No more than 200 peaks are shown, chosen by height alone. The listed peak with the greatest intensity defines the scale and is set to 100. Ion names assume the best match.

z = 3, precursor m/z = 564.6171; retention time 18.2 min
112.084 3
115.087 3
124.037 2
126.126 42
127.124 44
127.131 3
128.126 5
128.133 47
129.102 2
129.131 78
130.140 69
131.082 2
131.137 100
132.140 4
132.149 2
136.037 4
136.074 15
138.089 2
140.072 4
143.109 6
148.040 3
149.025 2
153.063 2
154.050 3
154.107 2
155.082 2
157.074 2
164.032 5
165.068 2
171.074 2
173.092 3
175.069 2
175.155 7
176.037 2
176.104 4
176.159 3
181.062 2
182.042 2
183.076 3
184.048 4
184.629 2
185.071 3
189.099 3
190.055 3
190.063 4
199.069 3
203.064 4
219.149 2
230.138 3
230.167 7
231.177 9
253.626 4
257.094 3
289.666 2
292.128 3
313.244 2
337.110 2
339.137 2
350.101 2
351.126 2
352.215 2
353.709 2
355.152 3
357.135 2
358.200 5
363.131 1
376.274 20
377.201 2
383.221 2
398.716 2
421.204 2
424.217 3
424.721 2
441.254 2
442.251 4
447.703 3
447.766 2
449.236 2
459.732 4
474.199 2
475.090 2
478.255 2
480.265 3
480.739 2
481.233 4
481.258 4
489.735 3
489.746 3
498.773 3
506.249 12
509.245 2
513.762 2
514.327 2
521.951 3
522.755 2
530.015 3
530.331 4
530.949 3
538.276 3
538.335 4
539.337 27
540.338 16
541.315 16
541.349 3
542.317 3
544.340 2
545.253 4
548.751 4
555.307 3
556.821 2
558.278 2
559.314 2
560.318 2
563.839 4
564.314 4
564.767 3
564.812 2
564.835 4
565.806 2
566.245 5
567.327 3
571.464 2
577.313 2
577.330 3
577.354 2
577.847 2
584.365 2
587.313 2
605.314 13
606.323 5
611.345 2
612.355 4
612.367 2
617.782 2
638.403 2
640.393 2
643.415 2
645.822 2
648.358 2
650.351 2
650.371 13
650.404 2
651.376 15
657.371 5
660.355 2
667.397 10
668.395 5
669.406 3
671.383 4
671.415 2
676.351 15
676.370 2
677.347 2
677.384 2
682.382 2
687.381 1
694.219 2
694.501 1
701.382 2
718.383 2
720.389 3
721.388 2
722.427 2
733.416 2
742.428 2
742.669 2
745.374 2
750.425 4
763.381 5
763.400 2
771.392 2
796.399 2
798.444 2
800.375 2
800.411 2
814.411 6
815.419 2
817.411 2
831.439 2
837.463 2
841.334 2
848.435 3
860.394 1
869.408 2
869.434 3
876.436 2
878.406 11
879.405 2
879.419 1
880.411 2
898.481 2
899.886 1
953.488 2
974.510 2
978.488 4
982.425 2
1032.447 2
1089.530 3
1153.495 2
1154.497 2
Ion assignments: y1 = 376.274; y2 = 539.337; y3 = 667.397; b1 = 377.201; b2 = 506.249; b3 = 605.314; b4 = 676.351; b5 = 763.381; b6 = 878.406; b8 = 1153.495; y3-NH3 = 650.371; b2-CH4SO = 442.251; b3-CH4SO = 541.315; b3-H2O = 587.313; b4-CH4SO = 612.355; b5-H2O = 745.374; b6-CH4SO = 814.411; b6-H2O = 860.394; a2 = 478.255; a3 = 577.330; a4 = 648.358; int(SDM[+15.9949]) = 350.101; imm(Y) = 136.074; cleaved tag = 230.167; reporter = 126.126; reporter = 127.124; reporter = 127.131; reporter = 128.126; reporter = 128.133; reporter = 129.131; reporter = 130.140; reporter = 131.137; reporter+i = 132.140; y2+i = 540.338; b3-CH4SO+i = 542.317; b3+i = 606.323; y3+i = 668.395; b6-CH4SO+i = 815.419; b6+i = 879.405; b6+2i = 880.411; b8+i = 1154.497
Leading candidate: [+229.1629]-M[+15.9949]EVASDM[+15.9949]QYK[+229.1629]
Est. probability: 0.99
Alternatives: none
Mods: a TMT 6/10/11-plex tag on the N-terminus, oxidation on M1, oxidation on M7 and a TMT 6/10/11-plex tag on K10
Chemical formula: C66[13C]8H120N14[15N]2O24S2
Calculated monoisotopic mass: 1690.8312 Da
Bonds covered: 9 of 9
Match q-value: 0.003
Measured neutral mass: 1690.829 Da

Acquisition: Recorded for this sample: organism: Haematococcus pluvialis; material: extracellular vesicles from culture medium; treatment: high light (350 µmol/m2/s) and sodium acetate (45 mM) stress; extract: exosome protein extraction kit, tryptic peptides; method: TMT labelling, HPLC fractionation, LC-MS/MS. Enzyme: trypsin.